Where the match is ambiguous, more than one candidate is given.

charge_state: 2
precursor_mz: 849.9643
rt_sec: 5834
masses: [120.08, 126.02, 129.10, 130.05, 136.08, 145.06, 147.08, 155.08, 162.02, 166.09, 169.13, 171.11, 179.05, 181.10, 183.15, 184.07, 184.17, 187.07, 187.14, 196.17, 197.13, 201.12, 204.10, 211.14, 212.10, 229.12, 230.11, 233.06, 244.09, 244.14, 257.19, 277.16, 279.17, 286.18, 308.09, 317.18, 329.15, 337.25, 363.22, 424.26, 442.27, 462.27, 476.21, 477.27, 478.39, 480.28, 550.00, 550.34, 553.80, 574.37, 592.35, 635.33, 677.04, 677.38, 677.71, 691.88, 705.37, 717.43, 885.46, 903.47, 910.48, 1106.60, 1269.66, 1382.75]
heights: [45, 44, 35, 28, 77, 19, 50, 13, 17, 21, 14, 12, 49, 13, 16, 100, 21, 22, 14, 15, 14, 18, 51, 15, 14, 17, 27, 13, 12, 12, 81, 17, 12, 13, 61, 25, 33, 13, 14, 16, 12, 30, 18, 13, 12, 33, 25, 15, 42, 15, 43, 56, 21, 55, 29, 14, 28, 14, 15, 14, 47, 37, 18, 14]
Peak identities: 130.05 [y1-NH3] | 136.08 [immonium Y] | 147.08 [y1] | 187.07 [y2-NH3] | 204.10 [y2] | 212.10 [b2] | 317.18 [y3] | 553.80 [b11++] | 635.33 [b12++] | 691.88 [b13++] | 910.48 [b9] | 1106.60 [b11] | 1269.66 [b12] | 1382.75 [b13]
Match: NPGTIRVGDPVYLLGQ (confidence 0.90)
Elemental formula: C76H123N21O23
Theoretical neutral mass: 1697.9101 Da
Share of listed intensity explained: 29%
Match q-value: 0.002
Protein match: Mitochondrial amidoxime-reducing component 1 (Mtarc1, Q9CW42)
Location: 325-340
Protein's organism: Mus musculus
Precursor neutral mass: 1697.914 Da
Order not fixed by the main ion series: N1-P2, G3-D9, P10-V11

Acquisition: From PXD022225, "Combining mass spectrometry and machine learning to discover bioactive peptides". The sample comes from Mus musculus. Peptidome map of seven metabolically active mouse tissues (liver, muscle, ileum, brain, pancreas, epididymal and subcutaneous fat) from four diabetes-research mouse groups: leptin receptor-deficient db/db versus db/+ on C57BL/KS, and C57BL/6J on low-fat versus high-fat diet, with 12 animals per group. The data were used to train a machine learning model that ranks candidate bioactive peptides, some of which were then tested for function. Sample conditions: material: liver; strain: C57BL/KS; genotype: Lepr db/+; health: lean control; time: age 15 weeks. Sample preparation did not include digestion with a protease. Fragmentation: HCD.